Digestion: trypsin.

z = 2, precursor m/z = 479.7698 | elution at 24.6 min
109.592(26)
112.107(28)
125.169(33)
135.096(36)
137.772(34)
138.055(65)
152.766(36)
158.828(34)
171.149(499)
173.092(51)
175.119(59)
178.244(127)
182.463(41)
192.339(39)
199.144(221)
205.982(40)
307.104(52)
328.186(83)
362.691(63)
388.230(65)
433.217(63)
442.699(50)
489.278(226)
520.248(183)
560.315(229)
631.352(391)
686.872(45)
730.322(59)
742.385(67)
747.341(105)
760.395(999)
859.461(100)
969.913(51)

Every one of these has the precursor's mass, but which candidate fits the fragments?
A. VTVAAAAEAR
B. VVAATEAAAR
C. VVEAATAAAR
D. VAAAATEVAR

VVEAATAAAR, candidate C.

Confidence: near certain, 99%
Annotated peaks:
  175.12 y1
  388.23 y4
  489.28 y5
  560.32 y6
  631.35 y7
  760.40 y8
  859.46 y9
  199.14 b2
  328.19 b3
  742.39 y8-H2O
  171.15 a2
  173.09 int. AT